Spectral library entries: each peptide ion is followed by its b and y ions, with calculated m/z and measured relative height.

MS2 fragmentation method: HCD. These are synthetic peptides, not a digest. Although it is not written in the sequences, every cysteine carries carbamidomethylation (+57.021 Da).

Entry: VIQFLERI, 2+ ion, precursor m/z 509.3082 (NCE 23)
132.102;5% [y1] 213.160;39% [b2] 265.668;1% [y4++] 288.203;8% [y2] 341.218;24% [b3]
403.232;33% [y6++] 417.246;15% [y3] 443.761;9% [b7++] 459.774;10% [y7++] 488.287;5% [b4]
530.330;17% [y4] 601.371;2% [b5] 677.398;56% [y5] 805.457;100% [y6] 886.515;3% [b7]
918.541;5% [y7]

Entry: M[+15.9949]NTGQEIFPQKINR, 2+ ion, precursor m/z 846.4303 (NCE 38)
175.119;13% [y1] 262.086;33% [b2] 289.162;14% [y2] 363.133;12% [b3] 402.246;13% [y3]
420.155;5% [b4] 451.764;2% [y7++] 530.341;10% [y4] 548.213;3% [b5] 658.399;5% [y5]
665.367;2% [y11++] 677.256;4% [b6] 755.452;100% [y6] 902.521;67% [y7] 1015.605;39% [y8]
1144.647;28% [y9] 1272.706;7% [y10] 1329.727;25% [y11] 1430.775;9% [y12]

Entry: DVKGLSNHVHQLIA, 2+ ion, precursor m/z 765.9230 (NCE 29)
203.139;6% [y2] 215.103;12% [b2] 400.219;12% [b4] 544.286;18% [b10++] 581.341;18% [y5]
608.315;94% [b11++] 658.875;18% [y12++] 664.857;100% [b12++] 708.410;6% [y13++] 721.399;65% [b13++]
851.437;6% [b8] 950.505;18% [b9] 1018.543;12% [y9] 1087.564;12% [b10] 1188.648;18% [y11]

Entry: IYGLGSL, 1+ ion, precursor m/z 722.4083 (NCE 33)
132.102;4% [y1] 219.134;12% [y2] 276.155;15% [y3] 277.155;31% [b2] 334.176;100% [b3]
389.239;4% [y4] 446.261;10% [y5] 447.260;3% [b4] 504.282;2% [b5] 591.314;8% [b6]
609.324;6% [y6]

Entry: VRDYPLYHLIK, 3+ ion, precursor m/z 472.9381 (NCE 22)
147.113;25% [y1] 255.674;14% [y4++] 260.197;8% [y2] 267.637;3% [b4++] 316.164;65% [b5++]
337.205;19% [y5++] 371.204;19% [b3] 372.706;8% [b6++] 373.281;11% [y3] 442.274;16% [y7++]
454.237;7% [b7++] 510.340;38% [y4] 522.767;38% [b8++] 523.805;23% [y8++] 534.267;100% [b4]
579.309;57% [b9++] 581.319;6% [y9++] 635.851;43% [b10++] 659.369;2% [y10++] 673.403;86% [y5]
744.404;47% [b6] 786.487;21% [y6] 883.540;3% [y7] 907.467;16% [b7]